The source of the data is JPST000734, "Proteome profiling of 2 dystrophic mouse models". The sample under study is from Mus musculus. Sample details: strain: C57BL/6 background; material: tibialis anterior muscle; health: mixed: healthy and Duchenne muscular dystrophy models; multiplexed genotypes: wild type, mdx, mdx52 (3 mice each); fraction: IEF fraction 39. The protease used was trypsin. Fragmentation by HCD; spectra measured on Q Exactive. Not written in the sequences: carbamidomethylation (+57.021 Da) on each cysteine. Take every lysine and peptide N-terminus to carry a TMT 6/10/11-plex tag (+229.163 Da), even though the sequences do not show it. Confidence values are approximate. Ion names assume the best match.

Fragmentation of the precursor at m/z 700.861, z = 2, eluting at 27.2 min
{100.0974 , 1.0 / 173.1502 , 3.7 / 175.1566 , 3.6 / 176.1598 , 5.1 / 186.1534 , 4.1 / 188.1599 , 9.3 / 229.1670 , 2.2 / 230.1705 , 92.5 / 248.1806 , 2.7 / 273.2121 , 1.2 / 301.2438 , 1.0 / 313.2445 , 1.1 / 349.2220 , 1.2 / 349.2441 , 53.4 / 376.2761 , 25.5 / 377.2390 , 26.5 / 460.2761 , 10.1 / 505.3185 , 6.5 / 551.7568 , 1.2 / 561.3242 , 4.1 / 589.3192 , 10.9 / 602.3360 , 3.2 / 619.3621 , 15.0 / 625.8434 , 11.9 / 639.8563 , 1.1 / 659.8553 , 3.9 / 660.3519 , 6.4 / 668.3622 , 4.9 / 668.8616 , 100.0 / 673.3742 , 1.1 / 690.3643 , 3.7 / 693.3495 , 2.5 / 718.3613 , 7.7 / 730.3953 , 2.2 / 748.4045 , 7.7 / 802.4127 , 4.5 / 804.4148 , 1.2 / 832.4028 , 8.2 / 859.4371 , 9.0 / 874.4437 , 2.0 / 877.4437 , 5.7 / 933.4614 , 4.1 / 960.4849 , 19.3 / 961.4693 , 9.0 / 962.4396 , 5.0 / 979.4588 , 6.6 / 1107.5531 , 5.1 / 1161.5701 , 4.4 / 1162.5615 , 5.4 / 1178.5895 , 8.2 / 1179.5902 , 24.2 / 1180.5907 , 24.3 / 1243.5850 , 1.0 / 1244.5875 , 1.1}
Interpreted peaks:
ion	m/z
whole tag	230.1705
a1	349.2441
y1	376.2761
b1	377.2390
b2-CH4SO	460.2761
y2	505.3185
b3-CH4SO	589.3192
y3-NH3	602.3360
y3	619.3621
p-CH4SO^2+	668.8616
b4-CH4SO	718.3613
y4-H2O	730.3953
y4	748.4045
b5-CH4SO	832.4028
y5-H2O	859.4371
y5	877.4437
y6-CH4SO	960.4849
ID: FM[Oxidation]EENEK (99%)
Monoisotopic mass: 1399.7059 Da
Cleavages seen: 6 of 6
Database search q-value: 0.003
Source protein: B-cell receptor-associated protein 29 (Bcap29, Q61334)
Location: 151-157
Organism: Mus musculus